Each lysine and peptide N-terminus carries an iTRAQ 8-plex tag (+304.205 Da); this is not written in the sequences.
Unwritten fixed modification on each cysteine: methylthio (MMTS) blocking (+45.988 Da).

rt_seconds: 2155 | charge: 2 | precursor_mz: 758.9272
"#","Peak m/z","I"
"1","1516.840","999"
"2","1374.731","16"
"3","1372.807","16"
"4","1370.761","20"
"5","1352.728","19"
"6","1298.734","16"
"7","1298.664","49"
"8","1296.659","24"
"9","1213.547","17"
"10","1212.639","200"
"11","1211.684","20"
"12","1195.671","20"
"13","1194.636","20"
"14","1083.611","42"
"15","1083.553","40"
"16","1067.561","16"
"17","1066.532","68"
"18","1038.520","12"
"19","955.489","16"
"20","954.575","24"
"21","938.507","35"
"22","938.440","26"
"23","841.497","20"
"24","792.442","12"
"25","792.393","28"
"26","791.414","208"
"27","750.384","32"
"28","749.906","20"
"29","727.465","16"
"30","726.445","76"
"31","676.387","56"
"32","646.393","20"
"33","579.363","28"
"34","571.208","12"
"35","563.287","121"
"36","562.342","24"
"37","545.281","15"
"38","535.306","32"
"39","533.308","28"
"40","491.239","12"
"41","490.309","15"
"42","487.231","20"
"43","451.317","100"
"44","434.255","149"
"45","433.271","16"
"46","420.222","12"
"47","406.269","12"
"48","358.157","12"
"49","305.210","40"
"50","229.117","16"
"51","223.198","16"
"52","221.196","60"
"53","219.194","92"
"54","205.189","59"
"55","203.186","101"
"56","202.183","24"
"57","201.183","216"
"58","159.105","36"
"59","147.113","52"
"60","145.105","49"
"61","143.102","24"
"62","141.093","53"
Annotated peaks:
m/z 305.21: cleaved tag
m/z 434.26: b1
m/z 451.32: y1
m/z 533.31: y6-H2O++
m/z 535.31: a2
m/z 545.28: b2-H2O
m/z 562.34: y2-NH3
m/z 563.29: b2
m/z 676.39: b3
m/z 726.45: y3
m/z 791.41: b4
m/z 954.58: y5
m/z 1066.53: b6
m/z 1083.61: y6
m/z 1516.84: prec
Proposed peptides:
* EELDFQK, probability 0.90
Modifications: only the fixed ones | Matched intensity: 54% | Bonds covered: 5 of 6 | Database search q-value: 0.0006 | From protein: Prelamin-A/C (LMNA, P02545) | Location: 202-208 | Residues the ladder does not order: F5-Q6

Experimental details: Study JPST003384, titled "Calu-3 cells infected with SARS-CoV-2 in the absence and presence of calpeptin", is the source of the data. Organism of origin: Homo sapiens. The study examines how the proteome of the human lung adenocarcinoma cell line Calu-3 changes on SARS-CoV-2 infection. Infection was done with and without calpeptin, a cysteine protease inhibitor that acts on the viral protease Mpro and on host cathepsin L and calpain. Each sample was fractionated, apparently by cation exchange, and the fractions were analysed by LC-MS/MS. Experimental condition: strain: Calu-3; material: cells. Proteolytic enzyme: trypsin. Mass spectrometer: TripleTOF 5600.